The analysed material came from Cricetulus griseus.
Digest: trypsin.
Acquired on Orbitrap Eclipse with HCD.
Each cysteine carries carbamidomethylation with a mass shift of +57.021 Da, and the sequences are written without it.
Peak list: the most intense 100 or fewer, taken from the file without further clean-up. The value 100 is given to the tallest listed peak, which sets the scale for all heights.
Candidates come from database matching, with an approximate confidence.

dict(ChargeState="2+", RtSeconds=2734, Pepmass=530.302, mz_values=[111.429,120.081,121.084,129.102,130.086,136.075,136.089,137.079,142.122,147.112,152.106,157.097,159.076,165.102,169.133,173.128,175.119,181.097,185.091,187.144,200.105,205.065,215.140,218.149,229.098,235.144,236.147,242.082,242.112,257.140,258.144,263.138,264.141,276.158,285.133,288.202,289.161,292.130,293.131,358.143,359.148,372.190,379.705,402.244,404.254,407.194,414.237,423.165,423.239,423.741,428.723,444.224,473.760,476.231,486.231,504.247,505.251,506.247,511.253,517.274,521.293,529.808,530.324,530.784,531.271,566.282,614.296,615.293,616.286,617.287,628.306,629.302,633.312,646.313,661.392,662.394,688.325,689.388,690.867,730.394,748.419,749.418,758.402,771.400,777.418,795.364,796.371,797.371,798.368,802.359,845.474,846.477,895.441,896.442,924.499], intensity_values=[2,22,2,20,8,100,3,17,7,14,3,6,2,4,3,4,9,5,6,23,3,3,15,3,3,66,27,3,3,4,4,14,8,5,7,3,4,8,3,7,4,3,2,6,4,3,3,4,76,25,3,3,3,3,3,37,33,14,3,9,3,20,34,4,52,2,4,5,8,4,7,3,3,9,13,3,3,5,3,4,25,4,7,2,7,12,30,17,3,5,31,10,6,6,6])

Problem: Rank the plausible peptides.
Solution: LTPSGSISVAK
Probability: 0.99

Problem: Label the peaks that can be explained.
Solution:
129.102 → y1-18
130.086 → y1-17
147.112 → y1
187.144 → a2
215.140 → b2
218.149 → y2
242.112 → internal PSG
258.144 → internal GSI
404.254 → y4
414.237 → y9-18^2+
423.239 → y9^2+
423.741 → y9^2+ isotope
473.760 → y10^2+
521.293 → precursor-18^2+
661.392 → y7
662.394 → y7 isotope
730.394 → y8-18
748.419 → y8
749.418 → y8 isotope
845.474 → y9
846.477 → y9 isotope

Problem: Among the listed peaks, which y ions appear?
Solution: y1, y2, y4, y7, y8, y9 and y10.

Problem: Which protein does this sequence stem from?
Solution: Inositol hexakisphosphate and diphosphoinositol-pentakisphosphate kinase (Ppip5k2, A0A8C2LI77), residues 641 to 651.

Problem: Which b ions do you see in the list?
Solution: b2.